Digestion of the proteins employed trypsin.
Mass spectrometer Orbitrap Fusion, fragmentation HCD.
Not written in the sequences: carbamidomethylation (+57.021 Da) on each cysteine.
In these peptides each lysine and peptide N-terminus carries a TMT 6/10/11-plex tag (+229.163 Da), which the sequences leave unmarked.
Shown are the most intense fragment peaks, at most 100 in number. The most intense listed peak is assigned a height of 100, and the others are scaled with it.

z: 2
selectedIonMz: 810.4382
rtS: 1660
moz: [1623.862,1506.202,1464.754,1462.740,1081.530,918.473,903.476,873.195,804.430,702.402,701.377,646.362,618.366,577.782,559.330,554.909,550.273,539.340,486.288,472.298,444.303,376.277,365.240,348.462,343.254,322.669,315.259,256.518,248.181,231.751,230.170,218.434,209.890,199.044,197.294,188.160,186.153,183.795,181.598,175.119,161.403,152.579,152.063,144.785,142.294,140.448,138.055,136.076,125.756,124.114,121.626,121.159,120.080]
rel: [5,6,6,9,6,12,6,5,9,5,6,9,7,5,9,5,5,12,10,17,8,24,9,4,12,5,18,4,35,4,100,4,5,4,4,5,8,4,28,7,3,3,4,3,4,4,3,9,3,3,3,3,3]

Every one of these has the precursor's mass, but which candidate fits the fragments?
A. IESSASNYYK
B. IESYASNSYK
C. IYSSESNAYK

A (IESSASNYYK). Totals of matched b and y ions: 11 for A, 6 for B and 4 for C.

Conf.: 99%
Marked peaks: 136.076 Imm-Y, 230.170 tag ion, 315.259 a1, 343.254 b1, 376.277 y1, 444.303 a2, 472.298 b2, 539.340 y2, 559.330 b3, 618.366 a4, 646.362 b4, 702.402 y3, 804.430 b6, 903.476 y5, 918.473 b7, 1081.530 b8